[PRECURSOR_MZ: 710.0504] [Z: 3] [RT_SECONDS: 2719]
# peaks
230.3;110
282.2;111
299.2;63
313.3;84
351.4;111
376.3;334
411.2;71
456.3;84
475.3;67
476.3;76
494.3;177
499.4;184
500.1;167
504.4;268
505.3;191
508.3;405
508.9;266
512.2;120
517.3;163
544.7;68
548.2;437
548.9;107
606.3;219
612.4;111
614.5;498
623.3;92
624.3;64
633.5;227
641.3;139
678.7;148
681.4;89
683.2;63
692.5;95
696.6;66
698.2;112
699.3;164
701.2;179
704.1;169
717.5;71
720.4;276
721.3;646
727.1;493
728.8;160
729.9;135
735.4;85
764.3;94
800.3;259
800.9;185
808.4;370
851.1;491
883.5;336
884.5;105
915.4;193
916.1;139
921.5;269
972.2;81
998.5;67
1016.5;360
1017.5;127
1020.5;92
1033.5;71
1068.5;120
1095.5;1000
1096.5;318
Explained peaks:
- y1 +K[+229.1629], 376.3
- y2 +Q, 504.4
- y3 +E, 633.5
- y4 +S, 720.4
- y5 +Y, 883.5
- y6 +D, 998.5
- y7 +P, 1095.5
- y7^2, 548.2
- y8^2 +K[+229.1629], 727.1
- y9^2 +F, 800.3
- y10^2 +T, 851.1
- y11^2 +E, 915.4
- y12^2 +L, 972.2
- b3 +QGL, 299.2
- b7^2, 517.3
- b9^2 +PD, 623.3
- b3-NH3, 282.2
- b4-NH3, 411.2
- b5-NH3, 512.2
- b7-H2O^2, 508.3
- b9-H2O^2, 614.5
- p-H2O^3, 704.1
- y5 M+1, 884.5
- y7 M+1, 1096.5
Sequence: QGLETFK[+229.1629]PDYSEQK[+229.1629]
P(correct): 99%
Mods: a TMT 6/10/11-plex tag on K7 and a TMT 6/10/11-plex tag on K14 | Chemical formula: C90[13C]8H152N20[15N]2O30 | Cleavages seen: 12 of 13 | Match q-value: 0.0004 | Source protein: FMR1-interacting protein NUFIP2 (NUFIP2, Q7Z417) | Protein positions: 256-269 | Protein's organism: Homo sapiens | Neutral mass: 2127.129 Da

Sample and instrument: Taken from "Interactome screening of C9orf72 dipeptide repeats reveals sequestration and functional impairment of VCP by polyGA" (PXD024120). This sample is of Homo sapiens origin. Biotin labelling of BioID2-DPR expressing HEK293T cells, streptavidin bead pull-down, on-bead trypsin digestion, C18 desalting, TMT labelling; 50 cm EASY-spray column, Orbitrap Fusion Lumos, MultiNotch MS3. Sample conditions: strain: HEK293T; material: cells; extract: streptavidin pull-down of biotinylated proteins; mixed conditions: BioID2 alone, BioID2-polyGP, -polyGA, -polyPA, -polyGR, -polyPR, pools. Enzyme: trypsin. MS2 spectra: CID, acquired on Orbitrap Fusion Lumos. Fragment m/z values are accurate only to about 0.5.